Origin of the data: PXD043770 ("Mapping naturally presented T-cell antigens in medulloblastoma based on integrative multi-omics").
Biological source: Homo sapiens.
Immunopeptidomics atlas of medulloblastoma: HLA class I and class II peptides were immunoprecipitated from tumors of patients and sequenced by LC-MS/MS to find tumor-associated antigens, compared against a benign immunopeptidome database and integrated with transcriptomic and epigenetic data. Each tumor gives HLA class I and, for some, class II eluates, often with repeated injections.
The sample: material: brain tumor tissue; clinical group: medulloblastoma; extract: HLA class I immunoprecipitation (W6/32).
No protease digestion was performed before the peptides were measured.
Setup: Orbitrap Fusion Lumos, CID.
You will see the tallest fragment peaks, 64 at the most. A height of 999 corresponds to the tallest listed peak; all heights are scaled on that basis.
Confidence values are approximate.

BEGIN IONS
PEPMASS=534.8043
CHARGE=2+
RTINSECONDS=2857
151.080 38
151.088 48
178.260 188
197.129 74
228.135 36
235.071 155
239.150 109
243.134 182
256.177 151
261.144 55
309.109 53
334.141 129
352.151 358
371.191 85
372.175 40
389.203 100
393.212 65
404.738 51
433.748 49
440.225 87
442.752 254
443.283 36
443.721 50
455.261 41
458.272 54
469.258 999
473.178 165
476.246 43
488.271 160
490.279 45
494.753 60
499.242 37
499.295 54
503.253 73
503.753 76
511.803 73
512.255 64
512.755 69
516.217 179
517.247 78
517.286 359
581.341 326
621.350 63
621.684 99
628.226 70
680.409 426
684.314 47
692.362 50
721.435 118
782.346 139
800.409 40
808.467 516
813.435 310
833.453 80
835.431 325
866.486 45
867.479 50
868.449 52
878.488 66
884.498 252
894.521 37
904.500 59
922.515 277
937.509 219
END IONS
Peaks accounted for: 228.135 (internal-VQ), 239.150 (b(2)-NH3+), 243.134 (y(2)-H2O+), 256.177 (b(2)+), 261.144 (y(2)+), 371.191 (y(3)-H2O+), 372.175 (y(3)-NH3+), 389.203 (y(3)+), 404.738 (b(7)++), 469.258 (b(8)++), 488.271 (y(4)+), 581.341 (b(5)+), 680.409 (b(6)+), 808.467 (b(7)+), 813.435 (y(7)+), 937.509 (b(8)+)
Best hit: VRPEVVQEI, probability 0.99
Modified residues: none | Chemical formula: C47H81N13O15 | Calculated mass: 1067.5975 Da | Error: -3.2 ppm | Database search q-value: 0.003 | Protein: Kinase suppressor of Ras 1 (KSR1, Q8IVT5) | Position in protein: 118-126 | Organism: Homo sapiens | Neutral mass: 1067.594 Da